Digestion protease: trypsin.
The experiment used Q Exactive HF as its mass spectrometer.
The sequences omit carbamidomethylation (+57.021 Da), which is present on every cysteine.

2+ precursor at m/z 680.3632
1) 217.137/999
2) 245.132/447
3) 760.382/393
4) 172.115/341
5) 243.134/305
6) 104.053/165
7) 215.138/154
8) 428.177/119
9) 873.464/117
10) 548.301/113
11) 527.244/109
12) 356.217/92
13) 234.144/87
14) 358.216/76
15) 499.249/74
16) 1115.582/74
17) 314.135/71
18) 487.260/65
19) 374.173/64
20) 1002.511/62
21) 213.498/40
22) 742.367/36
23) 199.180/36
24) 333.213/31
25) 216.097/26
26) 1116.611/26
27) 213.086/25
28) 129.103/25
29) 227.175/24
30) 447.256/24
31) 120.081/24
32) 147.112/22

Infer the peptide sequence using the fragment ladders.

The neutral mass is 1358.712 Da for the 2+ precursor at m/z 680.3632.

In the y series, reading runs from the C-terminus and begins at water plus a proton (19.018):
y1 147.112: +128.094 = K
y2 234.144: +87.032 = S
y3 333.213: +99.069 = V
y4 447.256: +114.043 = N
y5 548.301: +101.045 = T
y7 760.382: +212.081 = a gap that may be D + P (this step gives no order)
y8 873.464: +113.082 = L/I
y9 1002.511: +129.047 = E
y10 1115.582: +113.071 = L/I
What remains between the final y ion and the whole peptide (MH+)? 244.14 = a gap that may be F + P, or L/I + M (this step gives no order)

b series | from N-terminus | start H+ (1.007):
b2 245.132: +244.125 = a gap that may be F + P, or L/I + M (this step gives no order)
b3 358.216: +113.084 = L/I
b4 487.260: +129.044 = E

That gives [gap 244.125]LEL[gap 212.081]TNVSK; these steps do not settle the rest. Any L could be I.

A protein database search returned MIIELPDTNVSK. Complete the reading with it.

244.125: MI, 244.125 by calculation
212.081: PD, 212.080 by calculation
Calculated mass 1358.712 Da; observed 1358.712 Da.

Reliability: confident
Assigned peaks:
- 147.11: y1
- 234.14: y2
- 333.21: y3
- 447.26: y4
- 548.30: y5
- 760.38: y7
- 873.46: y8
- 1002.51: y9
- 1115.58: y10
- 245.13: b2
- 358.22: b3
- 487.26: b4
- 129.10: y1-H2O
- 742.37: y7-H2O
- 217.14: a2
- 199.18: int. II-CO
- 213.09: int. PD
- 215.14: int. IE-CO
- 216.10: int. TN
- 227.18: int. II
- 243.13: int. IE
- 314.14: int. PDT
- 356.22: int. IIE
- 428.18: int. PDTN
- 527.24: int. PDTNV
- 104.05: Imm-M